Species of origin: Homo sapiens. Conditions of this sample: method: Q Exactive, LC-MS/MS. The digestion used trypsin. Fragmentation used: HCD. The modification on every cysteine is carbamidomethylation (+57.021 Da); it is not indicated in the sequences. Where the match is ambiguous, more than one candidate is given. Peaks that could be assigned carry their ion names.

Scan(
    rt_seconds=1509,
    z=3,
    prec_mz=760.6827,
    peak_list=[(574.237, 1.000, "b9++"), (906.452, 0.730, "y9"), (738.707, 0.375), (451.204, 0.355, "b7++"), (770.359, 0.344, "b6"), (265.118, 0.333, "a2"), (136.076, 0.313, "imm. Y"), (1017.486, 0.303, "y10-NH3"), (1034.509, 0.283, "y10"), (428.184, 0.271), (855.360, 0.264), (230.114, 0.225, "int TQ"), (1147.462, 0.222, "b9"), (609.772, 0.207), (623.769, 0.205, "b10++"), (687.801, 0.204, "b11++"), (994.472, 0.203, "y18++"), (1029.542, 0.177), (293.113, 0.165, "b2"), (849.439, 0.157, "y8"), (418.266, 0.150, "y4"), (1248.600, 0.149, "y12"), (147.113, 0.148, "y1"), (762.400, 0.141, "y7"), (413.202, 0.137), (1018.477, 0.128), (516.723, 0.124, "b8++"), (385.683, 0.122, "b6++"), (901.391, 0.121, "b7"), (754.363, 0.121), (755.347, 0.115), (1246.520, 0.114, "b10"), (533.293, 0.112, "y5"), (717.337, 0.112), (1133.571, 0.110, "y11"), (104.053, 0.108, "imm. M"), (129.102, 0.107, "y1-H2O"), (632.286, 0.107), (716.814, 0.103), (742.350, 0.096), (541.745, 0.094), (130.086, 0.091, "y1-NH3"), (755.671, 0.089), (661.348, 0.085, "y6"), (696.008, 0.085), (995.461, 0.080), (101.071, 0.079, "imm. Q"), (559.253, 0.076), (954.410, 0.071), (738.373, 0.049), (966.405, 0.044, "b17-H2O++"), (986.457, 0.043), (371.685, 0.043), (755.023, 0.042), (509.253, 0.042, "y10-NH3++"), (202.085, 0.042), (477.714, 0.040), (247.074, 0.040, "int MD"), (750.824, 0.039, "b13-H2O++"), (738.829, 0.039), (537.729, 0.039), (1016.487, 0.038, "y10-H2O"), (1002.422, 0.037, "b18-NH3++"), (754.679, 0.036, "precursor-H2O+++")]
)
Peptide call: YEPRSHMMDVQGSTQDSAIK
Conf.: firm, 99%
Formula: C94H150N28O34S2
Precursor mass error: -2.1 ppm
From protein: Protein disulfide-isomerase A4 (PDIA4, P13667)
Position in protein: 367-386
Organism: Homo sapiens
Order not fixed by the main ion series: Y1-E2, P3-H6, S17-I19